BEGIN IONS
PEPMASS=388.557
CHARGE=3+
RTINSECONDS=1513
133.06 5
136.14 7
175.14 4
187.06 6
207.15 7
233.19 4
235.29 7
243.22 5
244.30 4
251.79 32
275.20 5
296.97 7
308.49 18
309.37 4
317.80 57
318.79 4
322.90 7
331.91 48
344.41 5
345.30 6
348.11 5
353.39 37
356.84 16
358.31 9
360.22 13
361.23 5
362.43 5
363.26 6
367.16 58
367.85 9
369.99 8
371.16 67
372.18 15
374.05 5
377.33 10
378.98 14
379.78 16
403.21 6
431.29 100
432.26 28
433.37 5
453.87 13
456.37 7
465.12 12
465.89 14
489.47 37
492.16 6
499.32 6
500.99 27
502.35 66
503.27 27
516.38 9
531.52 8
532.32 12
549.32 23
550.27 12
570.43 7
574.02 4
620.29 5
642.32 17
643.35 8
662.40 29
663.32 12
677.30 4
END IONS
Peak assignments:
  133.06 y1
  360.22 y3
  431.29 y4
  502.35 y5
  251.79 y5(2+)
  308.49 y6(2+)
  500.99 y10(2+)
  235.29 b2
  363.26 b3
  549.32 b5
  275.20 b5(2+)
  662.40 b6
  331.91 b6(2+)
  367.16 b7(2+)
  516.38 b10(2+)
  532.32 b5-17
  358.31 b7-18(2+)
  207.15 a2
  432.26 y4 13C
  503.27 y5 13C
  663.32 b6 13C
Best match: YAKGELAAKVN (confident)
Calculated monoisotopic mass: 1162.6346 Da; Intensity explained: 52%; Bonds covered: 8 of 10; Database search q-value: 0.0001

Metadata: The sample: organism: Azotobacter chroococcum; strain: NCIMB 8003; material: cells. For digestion, trypsin was used. Fragment spectra were generated by CID and measured on Orbitrap Fusion. Expect fragment mass errors of up to 0.5 m/z.